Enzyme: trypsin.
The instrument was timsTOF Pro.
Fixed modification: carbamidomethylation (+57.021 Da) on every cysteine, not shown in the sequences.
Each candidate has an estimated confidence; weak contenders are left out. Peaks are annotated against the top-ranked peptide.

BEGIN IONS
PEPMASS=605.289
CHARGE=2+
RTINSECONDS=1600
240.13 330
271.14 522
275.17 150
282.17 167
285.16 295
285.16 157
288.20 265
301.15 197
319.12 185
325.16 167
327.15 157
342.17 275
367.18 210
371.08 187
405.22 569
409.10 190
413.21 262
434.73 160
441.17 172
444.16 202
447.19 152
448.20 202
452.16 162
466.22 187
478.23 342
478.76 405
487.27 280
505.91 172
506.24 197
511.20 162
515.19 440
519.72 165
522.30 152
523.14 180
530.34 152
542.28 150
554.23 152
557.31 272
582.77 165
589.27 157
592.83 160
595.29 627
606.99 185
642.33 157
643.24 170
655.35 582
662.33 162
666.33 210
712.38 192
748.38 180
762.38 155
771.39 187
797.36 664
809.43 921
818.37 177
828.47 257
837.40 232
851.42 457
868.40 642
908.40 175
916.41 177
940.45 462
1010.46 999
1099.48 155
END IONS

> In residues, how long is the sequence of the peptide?
Number of residues: 12.

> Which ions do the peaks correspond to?
595.29: y5
666.33: y6 +A
797.36: y7 +M
868.40: y8 +A
1010.46: y10 +AA
271.14: b3 +AQA
342.17: b4 +A
413.21: b5 +A
325.16: b4-NH3

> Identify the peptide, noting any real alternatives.
AQAAAMAFSADR
Confidence: 99%
Alternative assignments: n/a

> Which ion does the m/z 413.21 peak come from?
m/z 413.21: b5, the first 5 residues (AQAAA), charge 1+.